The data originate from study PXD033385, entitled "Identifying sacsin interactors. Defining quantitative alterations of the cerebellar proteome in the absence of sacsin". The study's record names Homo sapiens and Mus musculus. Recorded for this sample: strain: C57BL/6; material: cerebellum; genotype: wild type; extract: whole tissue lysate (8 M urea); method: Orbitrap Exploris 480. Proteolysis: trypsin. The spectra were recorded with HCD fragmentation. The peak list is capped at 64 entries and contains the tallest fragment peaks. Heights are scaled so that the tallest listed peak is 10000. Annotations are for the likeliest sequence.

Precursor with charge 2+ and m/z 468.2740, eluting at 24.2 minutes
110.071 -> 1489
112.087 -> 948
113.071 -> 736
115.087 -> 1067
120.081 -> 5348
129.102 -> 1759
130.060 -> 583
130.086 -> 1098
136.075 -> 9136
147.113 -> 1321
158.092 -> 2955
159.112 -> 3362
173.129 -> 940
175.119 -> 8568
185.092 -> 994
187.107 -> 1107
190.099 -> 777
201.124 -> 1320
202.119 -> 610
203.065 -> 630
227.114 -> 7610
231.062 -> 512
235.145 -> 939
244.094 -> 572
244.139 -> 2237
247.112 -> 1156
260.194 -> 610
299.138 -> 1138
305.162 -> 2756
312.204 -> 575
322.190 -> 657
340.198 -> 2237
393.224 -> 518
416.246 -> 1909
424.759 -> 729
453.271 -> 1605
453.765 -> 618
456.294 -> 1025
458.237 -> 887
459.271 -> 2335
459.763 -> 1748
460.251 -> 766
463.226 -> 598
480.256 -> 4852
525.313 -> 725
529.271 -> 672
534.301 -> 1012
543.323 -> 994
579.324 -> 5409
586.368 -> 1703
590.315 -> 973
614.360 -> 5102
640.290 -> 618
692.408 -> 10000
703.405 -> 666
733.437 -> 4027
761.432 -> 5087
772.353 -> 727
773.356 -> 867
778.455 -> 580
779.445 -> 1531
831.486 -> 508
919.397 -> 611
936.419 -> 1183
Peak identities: [(175.12, "y1"), (322.19, "y2"), (393.22, "y3"), (480.26, "y4"), (579.32, "y5"), (692.41, "y6"), (424.76, "y7++"), (244.14, "b2"), (456.29, "b4"), (543.32, "b5"), (614.36, "b6"), (761.43, "b7"), (158.09, "y1-NH3"), (305.16, "y2-NH3"), (463.23, "y4-NH3"), (831.49, "y7-NH3"), (416.25, "y7-NH3++"), (227.11, "b2-NH3"), (340.20, "b3-NH3"), (525.31, "b5-H2O"), (586.37, "a6"), (733.44, "a7"), (459.27, "precursor-H2O++"), (459.76, "precursor-NH3++"), (159.11, "internal VS-CO"), (187.11, "internal VS"), (112.09, "immonium R-NH3"), (120.08, "immonium F")]
Peptide call: SRLVSAFR, 99%
Monoisotopic mass: 934.5348 Da | Error: -1.5 ppm | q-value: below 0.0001 | From protein: Glutamate decarboxylase 1 (Gad1, P48318) | Position in protein: 60-67